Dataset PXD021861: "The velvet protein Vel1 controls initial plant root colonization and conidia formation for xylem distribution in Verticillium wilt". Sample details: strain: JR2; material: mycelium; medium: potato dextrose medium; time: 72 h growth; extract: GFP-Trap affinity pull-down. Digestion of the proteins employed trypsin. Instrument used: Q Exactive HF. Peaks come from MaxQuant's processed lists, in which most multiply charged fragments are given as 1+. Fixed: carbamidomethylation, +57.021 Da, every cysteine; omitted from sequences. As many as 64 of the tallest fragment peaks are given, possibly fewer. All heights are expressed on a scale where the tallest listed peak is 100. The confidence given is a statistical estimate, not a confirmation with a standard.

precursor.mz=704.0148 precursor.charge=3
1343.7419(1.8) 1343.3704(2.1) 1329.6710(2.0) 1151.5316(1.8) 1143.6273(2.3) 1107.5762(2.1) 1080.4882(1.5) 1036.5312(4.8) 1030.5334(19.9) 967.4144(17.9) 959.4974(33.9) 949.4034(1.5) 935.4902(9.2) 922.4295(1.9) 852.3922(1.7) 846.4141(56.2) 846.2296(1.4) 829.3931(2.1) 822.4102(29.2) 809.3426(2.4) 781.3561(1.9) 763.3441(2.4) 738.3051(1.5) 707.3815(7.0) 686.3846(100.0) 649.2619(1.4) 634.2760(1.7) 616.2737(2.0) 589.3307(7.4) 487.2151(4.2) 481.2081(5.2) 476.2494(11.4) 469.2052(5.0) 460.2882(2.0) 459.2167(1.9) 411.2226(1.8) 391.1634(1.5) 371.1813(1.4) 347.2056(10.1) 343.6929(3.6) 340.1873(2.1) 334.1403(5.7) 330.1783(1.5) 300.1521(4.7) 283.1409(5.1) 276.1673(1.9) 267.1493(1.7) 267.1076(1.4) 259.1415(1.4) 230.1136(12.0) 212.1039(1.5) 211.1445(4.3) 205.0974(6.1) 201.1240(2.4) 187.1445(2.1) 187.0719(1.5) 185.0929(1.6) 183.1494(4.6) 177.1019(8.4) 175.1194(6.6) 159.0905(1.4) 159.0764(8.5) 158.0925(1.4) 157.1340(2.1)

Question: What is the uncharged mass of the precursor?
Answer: That works out to 2109.023 Da: (m/z − 1.00728) × 3.

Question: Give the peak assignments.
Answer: 158.0925 -> y1-NH3, 159.0764 -> b2, 175.1194 -> y1, 183.1494 -> internal PL-CO, 187.0719 -> internal GE, 211.1445 -> internal PL, 212.1039 -> b3-H2O, 230.1136 -> b3, 259.1415 -> y2-NH3, 276.1673 -> y2, 283.1409 -> b4-H2O, 330.1783 -> y3-NH3, 334.1403 -> internal GEF, 340.1873 -> internal PLE, 343.6929 -> y6²⁺, 347.2056 -> y3, 411.2226 -> internal PLEA, 459.2167 -> y4-NH3, 469.2052 -> b6-H2O, 476.2494 -> y4, 481.2081 -> internal GEFF, 487.2151 -> b6, 589.3307 -> y5, 616.2737 -> b7-H2O, 634.2760 -> b7, 686.3846 -> y6, 763.3441 -> b8-H2O, 781.3561 -> b8, 829.3931 -> y7-NH3, 846.4141 -> y7, 852.3922 -> b9, 949.4034 -> b10-H2O, 959.4974 -> y8, 967.4144 -> b10, 1030.5334 -> y9, 1080.4882 -> b11, 1143.6273 -> y10, 1151.5316 -> b12, 1329.6710 -> y12

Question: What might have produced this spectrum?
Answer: SAAAGEFFADIALCPLEATR
Certainty: 99%
Other possibilities: none

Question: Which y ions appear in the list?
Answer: y1, y2, y3, y4, y5, y6, y7, y8, y9, y10 and y12.

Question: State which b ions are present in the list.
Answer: b2, b3, b6, b7, b8, b9, b10, b11 and b12.